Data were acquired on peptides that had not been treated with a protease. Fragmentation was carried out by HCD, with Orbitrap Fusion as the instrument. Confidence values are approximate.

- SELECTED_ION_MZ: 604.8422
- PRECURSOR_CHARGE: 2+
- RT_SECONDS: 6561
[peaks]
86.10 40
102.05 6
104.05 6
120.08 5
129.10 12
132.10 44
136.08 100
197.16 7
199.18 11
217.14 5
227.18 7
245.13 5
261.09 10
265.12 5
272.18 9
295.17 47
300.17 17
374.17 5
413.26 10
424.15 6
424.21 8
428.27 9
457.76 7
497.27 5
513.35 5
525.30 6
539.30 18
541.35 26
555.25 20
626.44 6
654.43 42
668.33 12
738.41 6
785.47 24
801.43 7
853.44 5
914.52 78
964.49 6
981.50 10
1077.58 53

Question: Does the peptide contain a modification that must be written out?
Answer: No.

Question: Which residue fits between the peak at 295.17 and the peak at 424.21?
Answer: The distance between the peaks is 129.04, which fits the residue mass of glutamate (E), 129.04.

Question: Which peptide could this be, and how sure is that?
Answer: KLWIIMEYL
Est. probability: 0.99

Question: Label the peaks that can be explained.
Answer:
- 132.10: y1
- 295.17: y2
- 424.21: y3
- 555.25: y4
- 668.33: y5
- 428.27: b3
- 541.35: b4
- 654.43: b5
- 785.47: b6
- 914.52: b7
- 457.76: b7^2
- 1077.58: b8
- 539.30: b8^2
- 513.35: a4
- 626.44: a5
- 199.18: int(II-CO)
- 217.14: int(IM-CO)
- 227.18: int(II)
- 245.13: int(IM)
- 261.09: int(ME)
- 272.18: int(LW-CO)
- 300.17: int(LW)
- 374.17: int(IME)
- 413.26: int(LWI)
- 424.15: int(MEY)
- 86.10: immonium L/I
- 102.05: immonium E
- 104.05: immonium M
- 136.08: immonium Y